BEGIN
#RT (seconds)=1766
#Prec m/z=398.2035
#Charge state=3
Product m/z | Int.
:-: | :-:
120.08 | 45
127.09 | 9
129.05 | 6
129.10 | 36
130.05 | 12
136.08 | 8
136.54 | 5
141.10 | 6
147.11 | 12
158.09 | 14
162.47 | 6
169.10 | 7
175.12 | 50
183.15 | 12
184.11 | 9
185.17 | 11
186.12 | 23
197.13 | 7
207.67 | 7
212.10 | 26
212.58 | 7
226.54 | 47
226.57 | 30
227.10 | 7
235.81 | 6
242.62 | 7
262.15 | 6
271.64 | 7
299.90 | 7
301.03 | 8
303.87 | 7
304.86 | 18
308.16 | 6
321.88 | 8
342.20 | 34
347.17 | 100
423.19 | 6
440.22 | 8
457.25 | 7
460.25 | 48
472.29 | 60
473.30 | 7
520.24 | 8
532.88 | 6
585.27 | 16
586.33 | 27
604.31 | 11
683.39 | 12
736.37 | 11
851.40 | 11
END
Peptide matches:
1. NVKDFELGDR	near certain
Mods: none
Chemical formula: C51H81N15O18
Precursor mass error: +0.2 ppm
Intensity explained: 38%
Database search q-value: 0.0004
Protein: GroES-like protein (FOMPIDRAFT_1025045, S8DWD0)
Residues: 75-84
Residues whose order the peaks leave open: N1-K3, G8-D9
Assignments: imm(F) 120.08, y1-NH3 158.09, y1 175.12, a2 186.12, y3 347.17, b4-NH3 440.22, b4 457.25, y4 460.25, internal KDFE 520.24, b5 604.31, y7 851.40

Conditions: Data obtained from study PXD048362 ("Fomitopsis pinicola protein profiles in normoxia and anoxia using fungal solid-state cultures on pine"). The sample originates from Fomitopsis pinicola. Protease for the digest: trypsin. The measurements were made on Orbitrap Exploris 480.